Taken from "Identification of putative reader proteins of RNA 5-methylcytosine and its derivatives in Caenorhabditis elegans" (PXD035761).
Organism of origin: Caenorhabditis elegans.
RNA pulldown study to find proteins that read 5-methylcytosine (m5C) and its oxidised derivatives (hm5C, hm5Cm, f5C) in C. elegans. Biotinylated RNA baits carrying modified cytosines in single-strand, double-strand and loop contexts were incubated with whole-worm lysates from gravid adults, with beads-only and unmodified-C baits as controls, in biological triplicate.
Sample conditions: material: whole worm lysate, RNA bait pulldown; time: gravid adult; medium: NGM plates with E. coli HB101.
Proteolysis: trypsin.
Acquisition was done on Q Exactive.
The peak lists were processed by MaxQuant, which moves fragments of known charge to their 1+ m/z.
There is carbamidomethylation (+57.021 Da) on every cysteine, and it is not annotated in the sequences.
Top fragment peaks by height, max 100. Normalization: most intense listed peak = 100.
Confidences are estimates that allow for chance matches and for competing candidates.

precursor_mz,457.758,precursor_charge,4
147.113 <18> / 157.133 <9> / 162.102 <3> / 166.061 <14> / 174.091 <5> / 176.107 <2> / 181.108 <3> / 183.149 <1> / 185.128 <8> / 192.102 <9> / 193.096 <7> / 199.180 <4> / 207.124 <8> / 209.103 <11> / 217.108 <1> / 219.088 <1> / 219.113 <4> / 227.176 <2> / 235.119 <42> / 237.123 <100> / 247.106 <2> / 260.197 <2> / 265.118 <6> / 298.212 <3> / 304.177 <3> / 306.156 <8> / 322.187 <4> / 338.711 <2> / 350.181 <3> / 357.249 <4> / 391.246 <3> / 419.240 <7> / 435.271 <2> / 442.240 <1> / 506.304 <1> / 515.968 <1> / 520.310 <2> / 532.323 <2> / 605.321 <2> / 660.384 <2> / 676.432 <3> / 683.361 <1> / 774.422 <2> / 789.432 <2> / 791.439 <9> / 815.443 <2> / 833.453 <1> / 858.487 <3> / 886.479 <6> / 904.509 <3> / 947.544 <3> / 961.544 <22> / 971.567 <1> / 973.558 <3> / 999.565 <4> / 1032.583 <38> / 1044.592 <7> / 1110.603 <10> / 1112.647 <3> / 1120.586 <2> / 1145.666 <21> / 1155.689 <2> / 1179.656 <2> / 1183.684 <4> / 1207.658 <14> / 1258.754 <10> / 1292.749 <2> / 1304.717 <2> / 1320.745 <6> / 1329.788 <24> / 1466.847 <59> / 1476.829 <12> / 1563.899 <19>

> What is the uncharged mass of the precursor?
1827.003 Da, obtained as 4 × (m/z − 1.00728).

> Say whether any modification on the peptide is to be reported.
No modifications to list.

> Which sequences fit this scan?
TYPHAIIAGIDRYPLK, probability 99%

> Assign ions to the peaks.
147.113 y1, 157.133 internal AI-CO, 181.108 internal HA-CO, 185.128 internal AI, 199.180 internal II-CO, 207.124 internal PH-CO, 209.103 internal HA, 227.176 internal II, 235.119 internal PH, 237.123 a2, 247.106 b2-H2O, 260.197 y2, 265.118 b2, 298.212 internal AII, 306.156 internal PHA, 322.187 internal HAI, 338.711 y5 2+, 357.249 y3, 419.240 internal PHAI, 435.271 internal HAII, 442.240 internal GIDR, 520.310 y4, 532.323 internal PHAII, 791.439 y6, 961.544 y8, 1032.583 y9, 1145.666 y10, 1258.754 y11, 1329.788 y12, 1466.847 y13, 1563.899 y14

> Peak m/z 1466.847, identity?
m/z 1466.847: y13, the last 13 residues (HAIIAGIDRYPLK), charge 1+.